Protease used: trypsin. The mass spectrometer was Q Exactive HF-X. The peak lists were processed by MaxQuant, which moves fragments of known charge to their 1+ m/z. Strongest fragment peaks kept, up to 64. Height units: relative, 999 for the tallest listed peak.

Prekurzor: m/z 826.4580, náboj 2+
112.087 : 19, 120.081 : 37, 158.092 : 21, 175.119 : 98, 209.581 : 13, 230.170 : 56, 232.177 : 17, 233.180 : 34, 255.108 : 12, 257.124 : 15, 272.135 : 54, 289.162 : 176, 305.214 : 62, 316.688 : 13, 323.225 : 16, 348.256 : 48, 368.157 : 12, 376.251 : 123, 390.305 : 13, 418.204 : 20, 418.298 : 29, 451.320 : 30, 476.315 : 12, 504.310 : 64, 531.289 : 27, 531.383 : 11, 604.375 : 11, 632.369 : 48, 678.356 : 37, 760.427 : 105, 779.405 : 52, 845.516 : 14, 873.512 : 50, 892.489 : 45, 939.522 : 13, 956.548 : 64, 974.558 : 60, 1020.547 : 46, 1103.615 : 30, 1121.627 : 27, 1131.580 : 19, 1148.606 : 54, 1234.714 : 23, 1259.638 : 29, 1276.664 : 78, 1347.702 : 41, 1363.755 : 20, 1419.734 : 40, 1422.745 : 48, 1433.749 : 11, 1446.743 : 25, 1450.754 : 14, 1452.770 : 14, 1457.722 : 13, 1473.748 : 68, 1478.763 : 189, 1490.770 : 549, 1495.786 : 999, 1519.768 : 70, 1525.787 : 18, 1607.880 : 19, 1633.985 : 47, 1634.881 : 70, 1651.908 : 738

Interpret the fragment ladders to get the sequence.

The neutral mass of the precursor (m/z 826.4580, 2+) is 1650.901 Da.

y-ion ladder, read starting at the C-terminus, from H2O plus a proton (19.018):
y1 175.119: +156.101 = R
y2 289.162: +114.043 = N
y3 418.204: +129.042 = E
y4 531.289: +113.085 = L/I
y5 678.356: +147.067 = F
y6 779.405: +101.049 = T
y7 892.489: +113.084 = L/I
y8 1020.547: +128.058 = Q
y9 1148.606: +128.059 = Q
y10 1276.664: +128.058 = Q
From the end of the y ladder to the whole peptide (MH+): 375.24 = A with the terminal +304.21

b ions: N-terminus first, starting mass one proton (1.007):
b1 376.251: +375.244 = A with the terminal +304.21
b2 504.310: +128.059 = Q
b3 632.369: +128.059 = Q
b4 760.427: +128.058 = Q
b5 873.512: +113.085 = L/I
b6 974.558: +101.046 = T
b7 1121.627: +147.069 = F
b8 1234.714: +113.087 = L/I
b9 1363.755: +129.041 = E
Step from the last b ion to MH+ less water: 270.14 = possibly N + R (order not shown)

Matched peptide: [TMTpro]-AQQQLTFLENR. Calculated mass: 1650.901 Da. Note that the steps do not separate L from I.

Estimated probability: 0.99
Peak annotations: 112.09 (immonium R-NH3), 120.08 (immonium F), 158.09 (y_1-NH3), 175.12 (y_1), 272.14 (y_2-NH3), 289.16 (y_2), 305.21 (tag ion), 348.26 (a_1), 376.25 (b_1), 418.20 (y_3), 476.32 (a_2), 504.31 (b_2), 531.29 (y_4), 604.38 (a_3), 632.37 (b_3), 678.36 (y_5), 760.43 (b_4), 779.41 (y_6), 845.52 (a_5), 873.51 (b_5), 892.49 (y_7), 956.55 (b_6-H2O), 974.56 (b_6), 1020.55 (y_8), 1103.62 (b_7-H2O), 1121.63 (b_7), 1131.58 (y_9-NH3), 1148.61 (y_9), 1234.71 (b_8), 1259.64 (y_10-NH3), 1276.66 (y_10), 1363.76 (b_9), 1651.91 (precursor)